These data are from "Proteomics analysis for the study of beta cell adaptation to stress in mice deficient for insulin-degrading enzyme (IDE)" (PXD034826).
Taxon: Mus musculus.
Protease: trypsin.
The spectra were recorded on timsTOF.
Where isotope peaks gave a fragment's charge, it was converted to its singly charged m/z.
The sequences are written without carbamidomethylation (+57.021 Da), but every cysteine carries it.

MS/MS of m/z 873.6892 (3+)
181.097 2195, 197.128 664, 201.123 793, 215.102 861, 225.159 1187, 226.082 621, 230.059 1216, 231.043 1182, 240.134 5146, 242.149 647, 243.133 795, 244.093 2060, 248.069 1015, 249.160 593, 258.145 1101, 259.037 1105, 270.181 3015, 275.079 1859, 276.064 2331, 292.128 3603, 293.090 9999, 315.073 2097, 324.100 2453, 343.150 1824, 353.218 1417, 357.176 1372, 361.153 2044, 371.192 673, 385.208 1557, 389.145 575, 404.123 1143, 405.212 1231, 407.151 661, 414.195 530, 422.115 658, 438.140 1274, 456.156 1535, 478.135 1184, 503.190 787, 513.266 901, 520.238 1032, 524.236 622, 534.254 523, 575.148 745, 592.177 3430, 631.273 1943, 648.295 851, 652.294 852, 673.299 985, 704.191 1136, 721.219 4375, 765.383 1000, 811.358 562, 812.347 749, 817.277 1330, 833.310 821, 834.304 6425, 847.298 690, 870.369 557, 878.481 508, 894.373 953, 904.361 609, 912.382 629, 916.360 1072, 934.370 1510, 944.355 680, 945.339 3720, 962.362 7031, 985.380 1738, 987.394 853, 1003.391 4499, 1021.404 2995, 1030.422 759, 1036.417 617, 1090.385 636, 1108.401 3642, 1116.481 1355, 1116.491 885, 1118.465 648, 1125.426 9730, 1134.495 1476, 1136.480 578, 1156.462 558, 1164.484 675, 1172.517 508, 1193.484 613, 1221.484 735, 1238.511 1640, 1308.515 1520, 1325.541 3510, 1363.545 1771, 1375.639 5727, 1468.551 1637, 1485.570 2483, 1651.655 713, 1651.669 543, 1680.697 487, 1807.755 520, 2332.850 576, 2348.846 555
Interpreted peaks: internal-SI 201.123, internal-VD 215.102, internal-CS-H2O 230.059, internal-QL 242.149, internal-DQ 244.093, internal-CS 248.069, b_3 270.181, y_2-H2O 275.079, y_2-NH3 276.064, internal-YQ 292.128, y_2 293.090, internal-YC 324.100, internal-SIC 361.153, b_4 385.208, internal-DQC 404.123, internal-LYQ 405.212, internal-CCT 422.115, y_3-H2O 438.140, y_3 456.156, internal-VDQC 503.190, b_5 513.266, b_6 673.299, y_5-NH3 704.191, y_5 721.219, y_6-NH3 817.277, y_6 834.304, b_8-H2O 916.360, b_8 934.370, y_7-H2O 944.355, y_7-NH3 945.339, y_7 962.362, b_9-H2O 1003.391, b_9 1021.404, y_8-NH3 1108.401, b_10-H2O 1116.481, y_8 1125.426, b_10 1134.495, y_9-NH3 1221.484, y_9 1238.511, y_10-NH3 1308.515, y_10 1325.541, b_12-H2O 1363.545, y_11-NH3 1468.551, y_11 1485.570, y_18-NH3 2332.850
Leading candidate: GIVDQCCTSICSLYQLENYCN plus a sodium ion in place of a proton (+21.982 Da), site not determined
Certainty: 90%